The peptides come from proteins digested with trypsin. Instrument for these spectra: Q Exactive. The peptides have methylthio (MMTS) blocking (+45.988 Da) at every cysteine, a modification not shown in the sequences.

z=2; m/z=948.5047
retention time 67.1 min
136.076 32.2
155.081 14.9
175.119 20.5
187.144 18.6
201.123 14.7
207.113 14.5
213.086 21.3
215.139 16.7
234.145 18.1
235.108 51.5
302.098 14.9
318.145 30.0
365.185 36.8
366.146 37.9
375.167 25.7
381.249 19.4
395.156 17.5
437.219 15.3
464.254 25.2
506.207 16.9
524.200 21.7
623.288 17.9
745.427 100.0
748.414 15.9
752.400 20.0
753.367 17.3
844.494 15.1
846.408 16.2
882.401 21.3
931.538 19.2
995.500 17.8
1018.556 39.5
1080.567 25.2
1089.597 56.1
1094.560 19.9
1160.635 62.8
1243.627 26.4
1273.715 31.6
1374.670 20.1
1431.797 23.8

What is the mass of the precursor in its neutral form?
Neutral mass = 2 × (m/z − 1.00728) = 1894.995 Da.

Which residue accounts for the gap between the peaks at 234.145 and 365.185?
Subtraction gives 131.040, which matches the residue mass of methionine (M) (131.040).

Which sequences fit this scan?
1. YAMVSAIAASSVPALVMSK (confidence 99%)

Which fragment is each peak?
m/z 136.08: imm(Y)
m/z 207.11: a2
m/z 234.15: y2
m/z 235.11: b2
m/z 318.15: internal MVS
m/z 365.19: y3
m/z 366.15: b3
m/z 381.25: internal VPAL
m/z 464.25: y4
m/z 623.29: b6
m/z 745.43: y7
m/z 844.49: y8
m/z 931.54: y9
m/z 1018.56: y10
m/z 1089.60: y11
m/z 1160.64: y12
m/z 1273.72: y13
m/z 1431.80: y15

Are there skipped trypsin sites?
No missed sites.

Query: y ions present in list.
y2, y3, y4, y7, y8, y9, y10, y11, y12, y13 and y15.